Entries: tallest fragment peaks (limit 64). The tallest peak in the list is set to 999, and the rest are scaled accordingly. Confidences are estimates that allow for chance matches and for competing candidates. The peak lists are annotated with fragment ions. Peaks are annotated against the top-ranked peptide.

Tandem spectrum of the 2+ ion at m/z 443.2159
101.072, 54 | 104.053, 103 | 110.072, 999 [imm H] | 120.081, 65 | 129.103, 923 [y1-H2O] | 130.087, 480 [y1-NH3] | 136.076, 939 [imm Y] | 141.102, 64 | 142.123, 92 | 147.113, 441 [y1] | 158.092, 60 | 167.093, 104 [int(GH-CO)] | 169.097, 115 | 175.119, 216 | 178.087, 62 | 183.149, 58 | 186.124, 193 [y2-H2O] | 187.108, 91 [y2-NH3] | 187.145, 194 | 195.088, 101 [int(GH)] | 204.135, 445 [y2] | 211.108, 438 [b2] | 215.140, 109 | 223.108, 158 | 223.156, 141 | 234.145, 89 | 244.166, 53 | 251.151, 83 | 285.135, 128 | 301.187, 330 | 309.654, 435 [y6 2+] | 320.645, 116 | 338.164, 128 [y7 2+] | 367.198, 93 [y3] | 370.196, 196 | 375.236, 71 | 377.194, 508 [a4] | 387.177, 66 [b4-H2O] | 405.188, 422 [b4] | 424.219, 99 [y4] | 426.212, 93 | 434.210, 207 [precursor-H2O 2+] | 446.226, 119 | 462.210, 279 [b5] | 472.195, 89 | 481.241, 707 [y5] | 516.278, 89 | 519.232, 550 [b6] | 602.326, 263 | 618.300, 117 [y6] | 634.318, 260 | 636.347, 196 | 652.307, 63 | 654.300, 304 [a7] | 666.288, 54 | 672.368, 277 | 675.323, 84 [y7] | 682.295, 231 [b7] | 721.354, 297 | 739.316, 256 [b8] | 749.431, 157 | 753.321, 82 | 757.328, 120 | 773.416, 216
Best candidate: LN[Ammonia-loss]GHGGYGK
Certainty: moderate
Observed mass: 884.417 Da

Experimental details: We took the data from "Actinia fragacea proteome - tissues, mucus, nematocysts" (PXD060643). This one is from Actinia fragacea. Recorded for this sample: extract: SDT buffer protein extract, trypsin digest. The proteins had been digested by trypsin. Instrument: Q Exactive HF; fragmentation: HCD.